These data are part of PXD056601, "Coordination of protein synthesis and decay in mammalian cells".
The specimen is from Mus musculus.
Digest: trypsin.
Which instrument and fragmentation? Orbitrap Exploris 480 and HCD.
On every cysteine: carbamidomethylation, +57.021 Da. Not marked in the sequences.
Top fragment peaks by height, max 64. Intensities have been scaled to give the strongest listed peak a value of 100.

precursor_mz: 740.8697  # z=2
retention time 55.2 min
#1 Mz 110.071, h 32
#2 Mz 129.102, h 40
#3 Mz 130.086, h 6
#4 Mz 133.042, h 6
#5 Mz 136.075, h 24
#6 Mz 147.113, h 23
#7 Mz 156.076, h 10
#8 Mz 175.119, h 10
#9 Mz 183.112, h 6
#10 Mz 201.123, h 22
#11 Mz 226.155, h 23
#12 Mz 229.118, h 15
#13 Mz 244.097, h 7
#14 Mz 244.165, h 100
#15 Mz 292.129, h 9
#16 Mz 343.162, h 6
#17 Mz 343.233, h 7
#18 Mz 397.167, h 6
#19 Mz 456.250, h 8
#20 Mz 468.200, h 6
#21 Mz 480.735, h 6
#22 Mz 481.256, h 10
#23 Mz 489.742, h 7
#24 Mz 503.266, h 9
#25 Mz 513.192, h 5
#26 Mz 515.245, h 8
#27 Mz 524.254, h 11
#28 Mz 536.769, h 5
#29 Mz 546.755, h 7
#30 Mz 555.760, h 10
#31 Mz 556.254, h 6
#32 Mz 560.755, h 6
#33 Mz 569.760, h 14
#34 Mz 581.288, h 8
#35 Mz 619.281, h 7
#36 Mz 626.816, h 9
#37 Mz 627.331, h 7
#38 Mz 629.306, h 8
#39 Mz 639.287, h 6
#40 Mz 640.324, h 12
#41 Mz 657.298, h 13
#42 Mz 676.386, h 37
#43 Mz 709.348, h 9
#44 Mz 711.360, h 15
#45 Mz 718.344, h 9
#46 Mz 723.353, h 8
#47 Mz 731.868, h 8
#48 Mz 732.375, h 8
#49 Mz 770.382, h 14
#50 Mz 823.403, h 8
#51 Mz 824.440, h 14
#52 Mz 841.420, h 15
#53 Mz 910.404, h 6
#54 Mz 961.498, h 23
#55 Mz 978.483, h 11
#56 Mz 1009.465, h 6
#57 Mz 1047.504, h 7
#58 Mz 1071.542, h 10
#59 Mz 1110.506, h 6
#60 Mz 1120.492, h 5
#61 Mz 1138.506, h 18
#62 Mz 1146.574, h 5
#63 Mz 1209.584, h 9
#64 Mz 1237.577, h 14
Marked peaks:
147.113 y1 +K
244.165 y2 +P
343.233 y3 +V
503.266 y4 +C
640.324 y5 +H
711.360 y6 +A
824.440 y7 +L
961.498 y8 +H
481.256 y8^2
626.816 y10^2 +YQ
229.118 b2 +EV
657.298 b5 +YQH
770.382 b6 +L
841.420 b7 +A
978.483 b8 +H
489.742 b8^2
1138.506 b9 +C
569.760 b9^2
1237.577 b10 +V
129.102 y1-H2O
130.086 y1-NH3
226.155 y2-H2O
536.769 y9-NH3^2
639.287 b5-H2O
823.403 b7-H2O
480.735 b8-H2O^2
1120.492 b9-H2O
560.755 b9-H2O^2
201.123 a2
629.306 a5
1209.584 a10
731.868 parent-H2O^2
292.129 YQ internal
397.167 HCV internal
468.200 AHCV internal
110.071 immonium H
133.042 immonium C(cam)
136.075 immonium Y
732.375 parent-H2O^2+i
Putative IDs:
#1 EVYQHLAHCVPK, probability 99%
Elemental formula: C66H101N19O18S; Monoisotopic mass: 1479.7293 Da; Precursor mass error: -3.0 ppm; Explained intensity: 73%; Cleavages seen: 9 of 11; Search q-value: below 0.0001; Source protein: E3 ubiquitin-protein ligase UBR2 (Ubr2, Q6WKZ8); Location: 37-48; Taxon: Mus musculus; Neutral mass: 1479.725 Da